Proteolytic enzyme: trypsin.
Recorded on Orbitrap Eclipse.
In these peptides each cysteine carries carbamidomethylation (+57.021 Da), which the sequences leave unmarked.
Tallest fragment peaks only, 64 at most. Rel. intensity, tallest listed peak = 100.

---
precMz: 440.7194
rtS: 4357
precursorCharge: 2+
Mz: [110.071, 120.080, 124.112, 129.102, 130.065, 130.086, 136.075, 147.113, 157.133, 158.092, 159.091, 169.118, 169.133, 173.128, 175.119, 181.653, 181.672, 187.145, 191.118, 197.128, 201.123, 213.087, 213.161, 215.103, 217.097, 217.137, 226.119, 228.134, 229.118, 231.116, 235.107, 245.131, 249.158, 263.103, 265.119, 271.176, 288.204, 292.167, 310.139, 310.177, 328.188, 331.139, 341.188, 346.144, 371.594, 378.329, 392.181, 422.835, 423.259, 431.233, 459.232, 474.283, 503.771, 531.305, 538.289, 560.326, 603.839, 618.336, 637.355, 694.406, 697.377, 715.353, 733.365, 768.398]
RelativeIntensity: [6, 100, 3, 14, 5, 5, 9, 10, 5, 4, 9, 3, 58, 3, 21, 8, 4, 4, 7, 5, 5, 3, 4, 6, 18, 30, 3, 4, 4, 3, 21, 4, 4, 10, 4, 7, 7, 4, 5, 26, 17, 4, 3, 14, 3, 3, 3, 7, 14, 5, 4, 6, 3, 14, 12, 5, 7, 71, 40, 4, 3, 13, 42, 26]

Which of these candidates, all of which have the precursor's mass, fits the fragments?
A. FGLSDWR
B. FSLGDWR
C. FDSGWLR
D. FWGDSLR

Candidate C: FDSGWLR. b and y ions matched: 2 for A, 3 for B, 7 for C and 3 for D.

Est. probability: 99%
Fragment assignments: 120.080: imm(F); 618.336: y5; 733.365: y6; 235.107: a2; 175.119: y1; 531.305: y4; 715.353: y6-H2O; 263.103: b2; 159.091: imm(W); 288.204: y2; 271.176: y2-NH3; 474.283: y3; 331.139: int SGW; 158.092: y1-NH3
Likely interfering peptide: LMVDLYK/2 at m/z 441.24, with 147.113: y1; 245.131: b2; 310.177: y2; 423.259: y3; 538.289: y4; 637.355: y5; 768.398: y6